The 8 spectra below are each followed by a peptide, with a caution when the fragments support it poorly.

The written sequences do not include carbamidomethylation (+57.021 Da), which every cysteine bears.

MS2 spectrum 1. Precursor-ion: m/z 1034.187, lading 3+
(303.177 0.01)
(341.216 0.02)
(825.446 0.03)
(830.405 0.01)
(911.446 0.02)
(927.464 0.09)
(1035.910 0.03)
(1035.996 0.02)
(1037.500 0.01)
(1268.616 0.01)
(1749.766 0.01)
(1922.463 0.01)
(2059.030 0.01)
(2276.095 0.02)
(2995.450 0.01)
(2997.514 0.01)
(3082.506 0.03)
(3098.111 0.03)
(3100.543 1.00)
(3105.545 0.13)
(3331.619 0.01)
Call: NIILEEGKEILVGDVGQTVDDPYATFVK, carrying a potassium ion in place of a proton (+37.956 Da) at an undetermined site
Estimated probability: 40%
Peak assignments:
(303.177 0.01) ?
(341.216 0.02) b3
(825.446 0.03) y7
(830.405 0.01) ?
(911.446 0.02) ?
(927.464 0.09) ?
(1035.910 0.03) ?
(1035.996 0.02) ?
(1037.500 0.01) ?
(1268.616 0.01) b23 2+
(1749.766 0.01) y16
(1922.463 0.01) ?
(2059.030 0.01) ?
(2276.095 0.02) b21
(2995.450 0.01) ?
(2997.514 0.01) ?
(3082.506 0.03) ?
(3098.111 0.03) ?
(3100.543 1.00) parent
(3105.545 0.13) ?
(3331.619 0.01) ?

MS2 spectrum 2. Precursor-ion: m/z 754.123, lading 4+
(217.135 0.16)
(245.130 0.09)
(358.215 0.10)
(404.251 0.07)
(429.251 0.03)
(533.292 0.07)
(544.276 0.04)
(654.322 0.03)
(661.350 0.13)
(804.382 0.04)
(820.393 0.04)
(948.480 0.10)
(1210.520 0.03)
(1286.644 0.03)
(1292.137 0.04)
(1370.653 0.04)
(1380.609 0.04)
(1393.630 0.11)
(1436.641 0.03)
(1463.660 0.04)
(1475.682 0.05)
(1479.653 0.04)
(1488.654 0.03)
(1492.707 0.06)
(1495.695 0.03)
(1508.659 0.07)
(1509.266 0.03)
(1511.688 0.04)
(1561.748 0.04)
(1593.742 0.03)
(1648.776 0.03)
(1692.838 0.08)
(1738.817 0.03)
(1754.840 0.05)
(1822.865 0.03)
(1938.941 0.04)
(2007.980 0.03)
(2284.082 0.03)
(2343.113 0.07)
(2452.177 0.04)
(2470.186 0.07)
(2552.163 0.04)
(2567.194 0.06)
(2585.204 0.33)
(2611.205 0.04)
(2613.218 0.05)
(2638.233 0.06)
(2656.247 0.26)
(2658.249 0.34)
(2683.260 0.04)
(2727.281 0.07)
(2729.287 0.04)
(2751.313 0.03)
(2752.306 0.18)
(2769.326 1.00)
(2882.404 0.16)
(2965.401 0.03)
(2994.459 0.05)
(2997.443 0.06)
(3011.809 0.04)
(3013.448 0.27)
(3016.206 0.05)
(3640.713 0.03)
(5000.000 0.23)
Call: MLLADQGQSWKEEVVTVETWQEGSLK with a sodium ion in place of a proton (+21.982 Da); the site is not settled
Estimated probability: 40%
Peak assignments:
(217.135 0.16) a2
(245.130 0.09) b2
(358.215 0.10) b3
(404.251 0.07) y4
(429.251 0.03) b4
(533.292 0.07) y5
(544.276 0.04) b5
(654.322 0.03) b6-H2O
(661.350 0.13) y6
(804.382 0.04) ?
(820.393 0.04) ?
(948.480 0.10) y8
(1210.520 0.03) ?
(1286.644 0.03) ?
(1292.137 0.04) ?
(1370.653 0.04) ?
(1380.609 0.04) ?
(1393.630 0.11) ?
(1436.641 0.03) ?
(1463.660 0.04) ?
(1475.682 0.05) ?
(1479.653 0.04) ?
(1488.654 0.03) ?
(1492.707 0.06) ?
(1495.695 0.03) ?
(1508.659 0.07) ?
(1509.266 0.03) ?
(1511.688 0.04) ?
(1561.748 0.04) ?
(1593.742 0.03) ?
(1648.776 0.03) ?
(1692.838 0.08) ?
(1738.817 0.03) y15-NH3
(1754.840 0.05) ?
(1822.865 0.03) ?
(1938.941 0.04) ?
(2007.980 0.03) ?
(2284.082 0.03) ?
(2343.113 0.07) ?
(2452.177 0.04) y21-H2O
(2470.186 0.07) y21
(2552.163 0.04) ?
(2567.194 0.06) y22-H2O
(2585.204 0.33) y22
(2611.205 0.04) ?
(2613.218 0.05) ?
(2638.233 0.06) y23-H2O
(2656.247 0.26) y23
(2658.249 0.34) ?
(2683.260 0.04) ?
(2727.281 0.07) ?
(2729.287 0.04) ?
(2751.313 0.03) y24-H2O
(2752.306 0.18) y24-NH3
(2769.326 1.00) y24
(2882.404 0.16) y25
(2965.401 0.03) ?
(2994.459 0.05) ?
(2997.443 0.06) ?
(3011.809 0.04) ?
(3013.448 0.27) parent
(3016.206 0.05) ?
(3640.713 0.03) ?
(5000.000 0.23) ?

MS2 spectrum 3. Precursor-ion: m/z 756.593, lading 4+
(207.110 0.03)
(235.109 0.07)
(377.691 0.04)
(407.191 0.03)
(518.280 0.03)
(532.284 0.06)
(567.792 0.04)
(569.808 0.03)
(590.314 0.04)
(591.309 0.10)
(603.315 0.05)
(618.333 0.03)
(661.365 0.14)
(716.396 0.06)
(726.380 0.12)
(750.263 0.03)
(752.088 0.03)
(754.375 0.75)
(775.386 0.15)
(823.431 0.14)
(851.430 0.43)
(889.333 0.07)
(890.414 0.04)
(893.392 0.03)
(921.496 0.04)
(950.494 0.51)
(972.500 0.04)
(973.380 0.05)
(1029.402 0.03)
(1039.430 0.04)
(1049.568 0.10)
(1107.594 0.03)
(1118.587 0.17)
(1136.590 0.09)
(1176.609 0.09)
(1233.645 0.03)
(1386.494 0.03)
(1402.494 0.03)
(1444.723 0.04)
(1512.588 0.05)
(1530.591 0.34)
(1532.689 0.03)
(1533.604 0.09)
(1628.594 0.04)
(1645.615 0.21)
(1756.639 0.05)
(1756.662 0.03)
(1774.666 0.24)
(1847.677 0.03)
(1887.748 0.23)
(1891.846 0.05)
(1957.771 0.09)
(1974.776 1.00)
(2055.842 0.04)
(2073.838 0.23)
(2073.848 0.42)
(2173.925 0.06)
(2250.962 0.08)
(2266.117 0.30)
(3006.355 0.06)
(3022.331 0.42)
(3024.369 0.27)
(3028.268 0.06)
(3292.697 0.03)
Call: SFIKDYPVVSIEDPFDQDDWGAWQK, carrying a potassium ion in place of a proton (+37.956 Da) at an undetermined site
Estimated probability: 90%
Source protein: Alpha-enolase (ENO1, P06733)
Protein positions: 282-306
Peak assignments:
(207.110 0.03) a2
(235.109 0.07) b2
(377.691 0.04) b6 2+
(407.191 0.03) int KDY
(518.280 0.03) ?
(532.284 0.06) y4
(567.792 0.04) ?
(569.808 0.03) ?
(590.314 0.04) ?
(591.309 0.10) b5
(603.315 0.05) ?
(618.333 0.03) ?
(661.365 0.14) ?
(716.396 0.06) ?
(726.380 0.12) a6
(750.263 0.03) ?
(752.088 0.03) parent-H2O 4+
(754.375 0.75) b6
(775.386 0.15) y6
(823.431 0.14) a7
(851.430 0.43) b7
(889.333 0.07) ?
(890.414 0.04) y7
(893.392 0.03) ?
(921.496 0.04) ?
(950.494 0.51) b8
(972.500 0.04) ?
(973.380 0.05) ?
(1029.402 0.03) ?
(1039.430 0.04) ?
(1049.568 0.10) b9
(1107.594 0.03) ?
(1118.587 0.17) b10-H2O
(1136.590 0.09) b10
(1176.609 0.09) ?
(1233.645 0.03) ?
(1386.494 0.03) ?
(1402.494 0.03) ?
(1444.723 0.04) ?
(1512.588 0.05) y12-H2O
(1530.591 0.34) y12
(1532.689 0.03) ?
(1533.604 0.09) ?
(1628.594 0.04) y13-NH3
(1645.615 0.21) y13
(1756.639 0.05) ?
(1756.662 0.03) y14-H2O
(1774.666 0.24) y14
(1847.677 0.03) ?
(1887.748 0.23) y15
(1891.846 0.05) ?
(1957.771 0.09) y16-NH3
(1974.776 1.00) y16
(2055.842 0.04) y17-H2O
(2073.838 0.23) ?
(2073.848 0.42) y17
(2173.925 0.06) ?
(2250.962 0.08) ?
(2266.117 0.30) ?
(3006.355 0.06) ?
(3022.331 0.42) ?
(3024.369 0.27) ?
(3028.268 0.06) ?
(3292.697 0.03) ?

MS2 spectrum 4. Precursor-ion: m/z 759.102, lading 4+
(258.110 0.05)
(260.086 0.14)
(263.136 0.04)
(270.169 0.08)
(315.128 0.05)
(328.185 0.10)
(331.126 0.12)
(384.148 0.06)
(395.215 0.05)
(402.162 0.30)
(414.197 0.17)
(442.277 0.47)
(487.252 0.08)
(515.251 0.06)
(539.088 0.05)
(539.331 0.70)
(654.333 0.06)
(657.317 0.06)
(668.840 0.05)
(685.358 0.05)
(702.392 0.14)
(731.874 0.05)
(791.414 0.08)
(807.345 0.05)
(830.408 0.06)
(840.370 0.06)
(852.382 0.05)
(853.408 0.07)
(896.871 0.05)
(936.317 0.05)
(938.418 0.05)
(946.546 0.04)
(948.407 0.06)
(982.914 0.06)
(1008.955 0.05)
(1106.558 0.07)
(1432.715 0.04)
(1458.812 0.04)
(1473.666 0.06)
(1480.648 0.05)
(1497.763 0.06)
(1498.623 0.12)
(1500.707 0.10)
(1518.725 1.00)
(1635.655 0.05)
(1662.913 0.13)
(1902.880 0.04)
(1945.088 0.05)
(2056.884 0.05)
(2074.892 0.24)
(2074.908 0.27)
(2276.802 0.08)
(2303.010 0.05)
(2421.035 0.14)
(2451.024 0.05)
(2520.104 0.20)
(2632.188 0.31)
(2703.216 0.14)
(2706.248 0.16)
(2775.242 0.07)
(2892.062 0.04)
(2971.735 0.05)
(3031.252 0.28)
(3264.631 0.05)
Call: SGDAAIVDMVPGKPM(+15.99)CVESFSDYPPLGR with a sodium ion in place of a proton (+21.982 Da) (unlocalised)
Estimated probability: 35%
Peak assignments:
(258.110 0.05) ?
(260.086 0.14) b3
(263.136 0.04) ?
(270.169 0.08) y5 2+
(315.128 0.05) int GDAA
(328.185 0.10) int IVD
(331.126 0.12) b4
(384.148 0.06) b5-H2O
(395.215 0.05) ?
(402.162 0.30) b5
(414.197 0.17) ?
(442.277 0.47) y4
(487.252 0.08) ?
(515.251 0.06) b6
(539.088 0.05) ?
(539.331 0.70) y5
(654.333 0.06) ?
(657.317 0.06) ?
(668.840 0.05) ?
(685.358 0.05) y6-NH3
(702.392 0.14) y6
(731.874 0.05) ?
(791.414 0.08) ?
(807.345 0.05) y21 3+
(830.408 0.06) ?
(840.370 0.06) y22 3+
(852.382 0.05) ?
(853.408 0.07) ?
(896.871 0.05) y15 2+
(936.317 0.05) ?
(938.418 0.05) ?
(946.546 0.04) ?
(948.407 0.06) b18 2+
(982.914 0.06) b19-H2O 2+
(1008.955 0.05) ?
(1106.558 0.07) ?
(1432.715 0.04) ?
(1458.812 0.04) ?
(1473.666 0.06) y27 2+
(1480.648 0.05) ?
(1497.763 0.06) ?
(1498.623 0.12) ?
(1500.707 0.10) ?
(1518.725 1.00) ?
(1635.655 0.05) ?
(1662.913 0.13) ?
(1902.880 0.04) y16-H2O
(1945.088 0.05) ?
(2056.884 0.05) y18-H2O
(2074.892 0.24) ?
(2074.908 0.27) y18
(2276.802 0.08) ?
(2303.010 0.05) ?
(2421.035 0.14) ?
(2451.024 0.05) ?
(2520.104 0.20) ?
(2632.188 0.31) y23
(2703.216 0.14) y24
(2706.248 0.16) ?
(2775.242 0.07) ?
(2892.062 0.04) ?
(2971.735 0.05) ?
(3031.252 0.28) ?
(3264.631 0.05) ?

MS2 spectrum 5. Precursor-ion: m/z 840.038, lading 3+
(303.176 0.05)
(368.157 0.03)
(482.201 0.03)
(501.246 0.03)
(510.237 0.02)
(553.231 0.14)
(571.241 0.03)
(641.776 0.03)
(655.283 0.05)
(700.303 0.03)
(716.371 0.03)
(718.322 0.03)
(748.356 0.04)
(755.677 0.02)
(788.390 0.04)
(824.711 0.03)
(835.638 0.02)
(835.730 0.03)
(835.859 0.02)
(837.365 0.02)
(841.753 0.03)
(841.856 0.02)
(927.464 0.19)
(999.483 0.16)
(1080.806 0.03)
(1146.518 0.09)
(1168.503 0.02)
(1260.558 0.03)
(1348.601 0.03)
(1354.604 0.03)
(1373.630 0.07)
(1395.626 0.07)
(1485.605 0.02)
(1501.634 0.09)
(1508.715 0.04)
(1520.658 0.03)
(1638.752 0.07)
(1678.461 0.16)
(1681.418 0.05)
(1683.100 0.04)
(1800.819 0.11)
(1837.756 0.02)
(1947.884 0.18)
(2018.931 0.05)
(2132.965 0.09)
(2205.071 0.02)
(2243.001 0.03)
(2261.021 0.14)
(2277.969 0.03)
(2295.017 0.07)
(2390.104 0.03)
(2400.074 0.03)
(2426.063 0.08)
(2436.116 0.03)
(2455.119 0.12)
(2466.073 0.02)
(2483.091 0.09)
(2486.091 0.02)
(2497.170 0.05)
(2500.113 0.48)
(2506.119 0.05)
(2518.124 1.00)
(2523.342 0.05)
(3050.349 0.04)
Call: none found

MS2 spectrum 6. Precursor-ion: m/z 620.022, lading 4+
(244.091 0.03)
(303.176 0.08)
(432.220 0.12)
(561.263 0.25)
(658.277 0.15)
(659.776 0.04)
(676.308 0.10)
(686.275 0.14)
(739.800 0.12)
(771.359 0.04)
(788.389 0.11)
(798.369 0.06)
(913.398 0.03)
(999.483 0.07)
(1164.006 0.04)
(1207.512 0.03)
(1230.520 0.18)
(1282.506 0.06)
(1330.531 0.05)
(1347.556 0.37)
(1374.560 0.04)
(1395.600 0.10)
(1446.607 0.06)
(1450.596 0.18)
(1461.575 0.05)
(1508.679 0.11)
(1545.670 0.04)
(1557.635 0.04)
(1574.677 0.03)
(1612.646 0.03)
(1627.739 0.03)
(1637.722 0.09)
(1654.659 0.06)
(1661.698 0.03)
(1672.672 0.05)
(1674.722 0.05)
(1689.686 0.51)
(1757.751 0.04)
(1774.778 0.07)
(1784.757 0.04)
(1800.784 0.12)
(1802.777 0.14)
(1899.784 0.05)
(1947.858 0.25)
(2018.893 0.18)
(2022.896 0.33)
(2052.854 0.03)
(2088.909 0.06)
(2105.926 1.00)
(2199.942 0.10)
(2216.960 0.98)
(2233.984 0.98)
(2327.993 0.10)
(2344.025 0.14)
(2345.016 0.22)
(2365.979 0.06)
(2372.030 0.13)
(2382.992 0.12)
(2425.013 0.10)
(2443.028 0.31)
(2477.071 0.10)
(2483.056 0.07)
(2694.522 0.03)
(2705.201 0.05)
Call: not identified

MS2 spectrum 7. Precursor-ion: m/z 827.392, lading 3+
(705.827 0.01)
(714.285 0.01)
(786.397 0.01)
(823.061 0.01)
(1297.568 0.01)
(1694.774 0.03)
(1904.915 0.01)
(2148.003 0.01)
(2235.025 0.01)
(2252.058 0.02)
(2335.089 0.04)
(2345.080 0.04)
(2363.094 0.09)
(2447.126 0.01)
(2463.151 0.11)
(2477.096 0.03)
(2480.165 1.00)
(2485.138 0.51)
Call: QGGASQSDKT(-18.01)PEELFHPLGADSQV
Estimated probability: 10%
Lower-ranked matches: QGGASQSD(-18.01)KTPEELFHPLGADSQV, 5%; QGGAS(-18.01)QSDKTPEELFHPLGADSQV, 5%; QGGASQS(-18.01)DKTPEELFHPLGADSQV, 5%
Peak assignments for the first candidate:
(705.827 0.01) b14 2+
(714.285 0.01) ?
(786.397 0.01) y8
(823.061 0.01) ?
(1297.568 0.01) b13
(1694.774 0.03) b16
(1904.915 0.01) b18
(2148.003 0.01) b21
(2235.025 0.01) b22
(2252.058 0.02) ?
(2335.089 0.04) y23-NH3
(2345.080 0.04) b23-H2O
(2363.094 0.09) b23
(2447.126 0.01) ?
(2463.151 0.11) ?
(2477.096 0.03) ?
(2480.165 1.00) parent
(2485.138 0.51) ?

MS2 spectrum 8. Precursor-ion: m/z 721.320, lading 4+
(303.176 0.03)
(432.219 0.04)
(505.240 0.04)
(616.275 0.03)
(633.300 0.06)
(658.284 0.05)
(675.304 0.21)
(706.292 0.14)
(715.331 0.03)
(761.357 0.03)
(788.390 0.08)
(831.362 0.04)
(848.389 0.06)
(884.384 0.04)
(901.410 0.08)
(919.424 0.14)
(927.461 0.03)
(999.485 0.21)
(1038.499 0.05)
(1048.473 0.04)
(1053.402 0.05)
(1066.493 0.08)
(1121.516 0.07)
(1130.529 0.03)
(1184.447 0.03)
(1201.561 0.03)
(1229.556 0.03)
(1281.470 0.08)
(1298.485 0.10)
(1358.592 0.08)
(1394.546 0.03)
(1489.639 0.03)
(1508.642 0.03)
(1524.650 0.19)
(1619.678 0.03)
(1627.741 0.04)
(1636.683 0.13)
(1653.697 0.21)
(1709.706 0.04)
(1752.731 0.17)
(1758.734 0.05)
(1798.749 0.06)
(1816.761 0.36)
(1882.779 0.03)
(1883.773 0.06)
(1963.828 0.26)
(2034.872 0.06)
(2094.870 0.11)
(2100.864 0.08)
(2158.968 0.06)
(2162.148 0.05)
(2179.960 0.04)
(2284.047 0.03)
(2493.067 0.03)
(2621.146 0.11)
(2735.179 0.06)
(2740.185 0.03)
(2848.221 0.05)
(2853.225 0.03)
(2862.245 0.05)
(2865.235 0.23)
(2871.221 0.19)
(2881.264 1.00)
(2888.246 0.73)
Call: no confident match

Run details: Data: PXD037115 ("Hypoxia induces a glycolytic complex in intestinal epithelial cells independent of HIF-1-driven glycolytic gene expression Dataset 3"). The sample was prepared from Homo sapiens. The study asks how hypoxia promotes glycolysis beyond HIF-1-driven transcription of glycolytic enzymes. Rate-limiting glycolytic enzymes were immunoprecipitated from Caco-2 intestinal epithelial cells kept in normoxia or hypoxia (1% O2), and their interactomes were analysed by mass spectrometry. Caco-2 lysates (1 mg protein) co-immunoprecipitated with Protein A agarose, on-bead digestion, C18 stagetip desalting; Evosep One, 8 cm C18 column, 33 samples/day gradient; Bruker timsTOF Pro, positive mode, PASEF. The sample was digested using trypsin. The software merged each recognised isotope cluster into one peak at charge 1.